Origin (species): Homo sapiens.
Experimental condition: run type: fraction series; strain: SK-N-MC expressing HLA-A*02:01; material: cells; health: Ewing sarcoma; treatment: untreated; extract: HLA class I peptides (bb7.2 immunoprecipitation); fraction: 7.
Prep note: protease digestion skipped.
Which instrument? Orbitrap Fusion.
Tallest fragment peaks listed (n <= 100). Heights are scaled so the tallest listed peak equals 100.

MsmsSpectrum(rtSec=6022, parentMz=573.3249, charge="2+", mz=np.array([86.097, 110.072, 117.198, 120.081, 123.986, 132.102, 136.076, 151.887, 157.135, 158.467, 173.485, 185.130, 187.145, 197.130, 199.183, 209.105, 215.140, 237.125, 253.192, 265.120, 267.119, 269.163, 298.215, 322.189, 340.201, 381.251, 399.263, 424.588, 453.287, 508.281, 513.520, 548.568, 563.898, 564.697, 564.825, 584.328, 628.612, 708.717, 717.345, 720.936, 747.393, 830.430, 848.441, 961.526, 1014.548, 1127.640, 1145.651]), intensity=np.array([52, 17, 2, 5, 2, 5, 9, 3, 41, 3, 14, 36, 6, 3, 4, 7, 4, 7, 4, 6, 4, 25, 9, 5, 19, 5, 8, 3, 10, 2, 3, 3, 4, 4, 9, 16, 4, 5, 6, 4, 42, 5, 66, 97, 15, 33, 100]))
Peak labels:
| m/z | ion |
|---|---|
| 132.102 | y1 |
| 269.163 | y2 |
| 340.201 | y3 |
| 453.287 | y4 |
| 584.328 | y5 |
| 747.393 | y6 |
| 848.441 | y7 |
| 961.526 | y8 |
| 185.130 | b2 |
| 298.215 | b3 |
| 399.263 | b4 |
| 1014.548 | b9 |
| 322.189 | y3-H2O |
| 830.430 | y7-H2O |
| 381.251 | b4-H2O |
| 157.135 | a2 |
| 1145.651 | prec |
| 187.145 | int. LT-CO |
| 197.130 | int. LT-H2O |
| 209.105 | int. AH |
| 215.140 | int. LT |
| 237.125 | int. TY-CO |
| 265.120 | int. TY |
| 86.097 | imm L/I |
| 110.072 | imm H |
| 136.076 | imm Y |
Assignment: ALLTYMIAHI (prob. 0.99)
Molecular formula: C54H88N12O13S
Calculated mass: 1144.6315 Da
Matched intensity: 83%
Cleavages seen: 8 of 9
Protein match: Thymidylate synthase (TYMS, P04818)
Residues: 231-240
Protein's organism: Homo sapiens